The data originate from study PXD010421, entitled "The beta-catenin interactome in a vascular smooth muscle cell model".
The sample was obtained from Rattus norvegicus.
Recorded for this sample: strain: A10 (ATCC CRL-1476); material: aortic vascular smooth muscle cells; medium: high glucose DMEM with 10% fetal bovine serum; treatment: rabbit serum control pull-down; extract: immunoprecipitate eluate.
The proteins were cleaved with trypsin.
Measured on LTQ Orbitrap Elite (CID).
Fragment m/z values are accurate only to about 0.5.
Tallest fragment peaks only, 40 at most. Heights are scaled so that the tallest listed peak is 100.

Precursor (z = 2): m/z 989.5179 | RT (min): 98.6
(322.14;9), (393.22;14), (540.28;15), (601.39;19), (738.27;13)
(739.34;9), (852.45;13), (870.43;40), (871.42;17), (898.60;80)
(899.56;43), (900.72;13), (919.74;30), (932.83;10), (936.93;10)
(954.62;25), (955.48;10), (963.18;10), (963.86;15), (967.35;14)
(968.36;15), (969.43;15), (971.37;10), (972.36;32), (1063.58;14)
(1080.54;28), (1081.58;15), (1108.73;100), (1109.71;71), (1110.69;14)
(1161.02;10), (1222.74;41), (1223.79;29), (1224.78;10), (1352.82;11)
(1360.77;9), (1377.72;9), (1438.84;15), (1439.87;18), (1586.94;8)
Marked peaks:
y5 601.39
y8 898.60
y10 1108.73
y11 1222.74
y13 1438.84
b2 322.14
b3 393.22
b4 540.28
b7 870.43
b8 967.35
b9 1080.54
b12 1377.72
b6-H2O 738.27
b7-H2O 852.45
b9-NH3 1063.58
b12-NH3 1360.77
b7 M+1 871.42
y8 M+1 899.56
b9 M+1 1081.58
y10 M+1 1109.71
y11 M+1 1223.79
Top hit: (+57.02)-TYAFSENPLPTVEIAIR
Reliability: 0.70
Measured neutral mass: 1977.021 Da